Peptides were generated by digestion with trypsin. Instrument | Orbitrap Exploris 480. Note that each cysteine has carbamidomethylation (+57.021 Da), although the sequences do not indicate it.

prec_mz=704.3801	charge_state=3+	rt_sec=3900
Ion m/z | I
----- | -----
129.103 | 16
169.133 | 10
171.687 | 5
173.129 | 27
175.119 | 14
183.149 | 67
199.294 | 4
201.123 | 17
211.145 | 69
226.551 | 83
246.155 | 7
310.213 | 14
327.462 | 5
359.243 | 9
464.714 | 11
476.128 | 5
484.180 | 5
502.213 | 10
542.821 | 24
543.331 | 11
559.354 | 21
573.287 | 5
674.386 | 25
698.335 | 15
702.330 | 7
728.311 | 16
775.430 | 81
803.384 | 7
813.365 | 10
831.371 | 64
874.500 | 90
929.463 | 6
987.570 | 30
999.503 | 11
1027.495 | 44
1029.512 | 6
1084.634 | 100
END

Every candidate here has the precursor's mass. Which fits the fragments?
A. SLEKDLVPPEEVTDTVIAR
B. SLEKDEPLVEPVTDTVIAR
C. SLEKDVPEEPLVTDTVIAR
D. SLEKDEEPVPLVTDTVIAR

D, sequence SLEKDEEPVPLVTDTVIAR. Matches (b and y ions) = 9 for A, 10 for B, 13 for C and 15 for D.

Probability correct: 99%
Annotated peaks: 175.119 [y1] | 246.155 [y2] | 359.243 [y3] | 559.354 [y5] | 674.386 [y6] | 775.430 [y7] | 874.500 [y8] | 1084.634 [y10] | 542.821 [y10 2+] | 201.123 [b2] | 573.287 [b5] | 702.330 [b6] | 831.371 [b7] | 464.714 [b8 2+] | 1027.495 [b9] | 813.365 [b7-H2O] | 173.129 [a2] | 999.503 [a9] | 183.149 [int PL-CO] | 211.145 [int PL] | 310.213 [int VPL] | 502.213 [int EKDE]